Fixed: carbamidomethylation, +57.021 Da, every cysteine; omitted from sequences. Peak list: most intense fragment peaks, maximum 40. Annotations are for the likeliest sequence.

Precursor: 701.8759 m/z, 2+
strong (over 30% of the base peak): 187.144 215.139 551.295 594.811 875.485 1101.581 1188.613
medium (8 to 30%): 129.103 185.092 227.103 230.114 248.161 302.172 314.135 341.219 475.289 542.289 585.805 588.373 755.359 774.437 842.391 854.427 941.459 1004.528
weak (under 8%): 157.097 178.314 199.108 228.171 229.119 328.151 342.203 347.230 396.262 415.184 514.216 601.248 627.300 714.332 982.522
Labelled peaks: 248.161 = y2, 347.230 = y3, 475.289 = y4, 588.373 = y5, 774.437 = y7, 875.485 = y8, 1004.528 = y9, 1101.581 = y10, 551.295 = y10++, 1188.613 = y11, 594.811 = y11++, 215.139 = b2, 302.172 = b3, 542.289 = y10-H2O++, 585.805 = y11-H2O++, 187.144 = a2, 157.097 = int(SP-CO), 185.092 = int(SP), 199.108 = int(PE-CO), 227.103 = int(PE), 228.171 = int(VK), 314.135 = int(SPE), 328.151 = int(PET), 341.219 = int(IQV), 415.184 = int(SPET), 514.216 = int(PETGE), 627.300 = int(PETGEI)
Potential peptides: {"TISPETGEIQVKT": "99%"}
Modified residues: none
Bond coverage: 9 of 12
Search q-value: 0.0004
Cleavage: one end was not made by the enzyme
Order taken from the database: T1-I2, G7-E8, K12-T13

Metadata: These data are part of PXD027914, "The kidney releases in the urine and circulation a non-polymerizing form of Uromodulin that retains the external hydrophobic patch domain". Species of origin: Homo sapiens. The sample: method: Orbitrap Fusion Lumos, chymotrypsin digest, EThcD. Digestion protease: chymotrypsin. Spectra were acquired by HCD fragmentation.